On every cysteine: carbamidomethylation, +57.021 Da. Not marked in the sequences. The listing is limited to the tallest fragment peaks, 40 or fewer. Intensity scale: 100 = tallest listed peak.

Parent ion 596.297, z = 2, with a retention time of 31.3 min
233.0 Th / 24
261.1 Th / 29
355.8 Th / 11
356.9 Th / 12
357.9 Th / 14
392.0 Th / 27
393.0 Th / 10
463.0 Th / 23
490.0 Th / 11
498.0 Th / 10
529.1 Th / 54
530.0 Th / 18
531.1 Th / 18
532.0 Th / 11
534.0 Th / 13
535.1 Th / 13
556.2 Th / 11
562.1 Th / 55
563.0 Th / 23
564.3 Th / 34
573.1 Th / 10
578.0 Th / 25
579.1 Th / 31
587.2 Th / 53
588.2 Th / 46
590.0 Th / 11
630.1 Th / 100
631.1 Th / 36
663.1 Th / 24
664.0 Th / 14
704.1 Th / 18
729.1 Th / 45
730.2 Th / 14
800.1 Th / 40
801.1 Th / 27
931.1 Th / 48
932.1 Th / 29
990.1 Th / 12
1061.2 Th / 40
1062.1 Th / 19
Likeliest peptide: M[+15.9949]IMAVTPEQR
P(correct): 0.98
Mods: oxidation on M1; Chemical formula: C49H86N14O16S2; Monoisotopic mass: 1190.5788 Da; Backbone bonds with an ion: 5 of 9; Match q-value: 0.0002; Observed mass: 1190.579 Da
Assigned peaks:
233.0,a2
261.1,b2
392.0,b3
463.0,b4
529.1,y4
530.0,y4 M+1
562.1,b5
563.0,b5 M+1
587.2,p-H2O(2+)
630.1,y5
631.1,y5 M+1
663.1,b6
729.1,y6
730.2,y6 M+1
800.1,y7
801.1,y7 M+1
931.1,y8
932.1,y8 M+1

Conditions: Digested with trypsin. Fragmentation: CID. Fragment m/z values are accurate only to about 0.5.